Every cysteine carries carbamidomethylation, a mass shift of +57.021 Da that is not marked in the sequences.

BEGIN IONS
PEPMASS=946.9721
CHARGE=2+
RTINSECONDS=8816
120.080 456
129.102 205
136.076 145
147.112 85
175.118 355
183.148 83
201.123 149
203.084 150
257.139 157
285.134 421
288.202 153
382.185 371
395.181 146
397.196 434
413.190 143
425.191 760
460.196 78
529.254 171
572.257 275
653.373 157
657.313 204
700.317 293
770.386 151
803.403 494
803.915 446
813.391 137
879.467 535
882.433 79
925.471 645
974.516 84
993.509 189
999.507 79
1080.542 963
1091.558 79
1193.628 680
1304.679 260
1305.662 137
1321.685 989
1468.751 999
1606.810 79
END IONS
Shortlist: {"[+43.0058]-PFHFQISNPEFAFLR": "99%"}
Precursor mass error: -3.9 ppm
Matched intensity: 69%
Bond coverage: 10 of 14
Organism: Homo sapiens
Stretches of unproven order: P1-F2, P9-E10, F11-F13
Peak labels: {"175.118": "y1", "288.202": "y2", "653.373": "y5", "879.467": "y7", "993.509": "y8", "1080.542": "y9", "1193.628": "y10", "1321.685": "y11", "1468.751": "y12", "803.403": "y13++", "425.191": "b3", "572.257": "b4", "700.317": "b5", "397.196": "a3", "201.123": "internal-IS", "257.139": "internal-FH-CO", "285.134": "internal-FH", "413.190": "internal-HFQ", "120.080": "F immonium"}

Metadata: The sample was sourced from Homo sapiens. Experimental condition: run type: fraction series; strain: HEK293; material: cells; dose: 1 mg peptide; fraction: 03. Digestion was done with trypsin. Note that fragmentation was by HCD.